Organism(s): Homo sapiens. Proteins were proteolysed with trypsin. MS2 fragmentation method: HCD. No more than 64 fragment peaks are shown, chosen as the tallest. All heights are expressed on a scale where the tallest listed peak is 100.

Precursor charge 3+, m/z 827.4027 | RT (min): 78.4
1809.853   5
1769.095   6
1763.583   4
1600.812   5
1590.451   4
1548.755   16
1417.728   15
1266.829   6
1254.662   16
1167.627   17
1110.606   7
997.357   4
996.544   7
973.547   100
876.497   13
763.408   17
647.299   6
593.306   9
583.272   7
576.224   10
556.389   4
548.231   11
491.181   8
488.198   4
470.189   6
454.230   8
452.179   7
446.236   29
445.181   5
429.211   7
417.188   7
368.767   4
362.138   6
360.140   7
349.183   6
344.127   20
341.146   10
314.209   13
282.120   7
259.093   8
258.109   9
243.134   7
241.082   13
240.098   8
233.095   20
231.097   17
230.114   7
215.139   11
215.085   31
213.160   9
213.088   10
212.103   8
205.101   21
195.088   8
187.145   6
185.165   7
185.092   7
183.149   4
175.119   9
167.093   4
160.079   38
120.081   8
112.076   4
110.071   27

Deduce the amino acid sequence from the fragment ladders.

The precursor m/z of 827.4027 at charge 3+ translates to a neutral mass of 2479.186 Da.

y series, reading in from the C-terminus, initial value water plus a proton (19.018):
y1 175.119: +156.101 = R
y3 349.183: +174.064 = a gap consistent with S + S
y4 446.236: +97.053 = P
y5 593.306: +147.070 = F
y7 763.408: +170.102 = a gap (could be A + V, or G + L/I, in either order)
y8 876.497: +113.089 = L/I
y9 973.547: +97.050 = P
y10 1110.606: +137.059 = H
y11 1167.627: +57.021 = G
y12 1254.662: +87.035 = S
y13 1417.728: +163.066 = Y
y14 1548.755: +131.027 = M
Remaining mass between the last y ion and MH+: 931.44 = a gap that this step does not resolve

b ladder (N-terminus first), start = proton (1.007):
b2 233.095: +232.088 = a gap (could be M + T, in either order)
b3 362.138: +129.043 = E
b4 491.181: +129.043 = E

b 491.181 plus y 1548.755 differs from the neutral mass plus two protons by 441.26 = a gap that this step does not resolve

These singly charged ions give only part of the sequence: [232.088 Da]EE[441.26 Da]MYSGHPL[170.102 Da]FP[174.064 Da]R. Mass does not tell L from I, so L stands for either.

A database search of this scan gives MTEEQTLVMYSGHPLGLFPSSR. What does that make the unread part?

232.088 = MT (calculated 232.088)
441.26 = QTLV (calculated 441.259)
170.102 = GL (calculated 170.106)
174.064 = SS (calculated 174.064)
The whole peptide comes to 2479.188 Da, against 2479.186 measured.

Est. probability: 99%
Explained peaks: 175.119 y1; 349.183 y3; 446.236 y4; 593.306 y5; 763.408 y7; 876.497 y8; 973.547 y9; 1110.606 y10; 1167.627 y11; 1254.662 y12; 1417.728 y13; 1548.755 y14; 233.095 b2; 362.138 b3; 491.181 b4; 429.211 y4-NH3; 215.085 b2-H2O; 344.127 b3-H2O; 205.101 a2; 167.093 internal-GH-CO; 185.092 internal-PS; 185.165 internal-LV-CO; 187.145 internal-TL-CO; 195.088 internal-GH; 212.103 internal-QT-H2O; 213.088 internal-TE-H2O; 213.160 internal-LV; 215.139 internal-TL; 230.114 internal-QT; 231.097 internal-TE; 240.098 internal-EQ-H2O; 241.082 internal-EE-H2O; 258.109 internal-EQ; 259.093 internal-EE; 282.120 internal-SGH; 314.209 internal-TLV; 360.140 internal-TEE; 445.181 internal-YSGH; 488.198 internal-TEEQ; 110.071 immonium H; 120.081 immonium F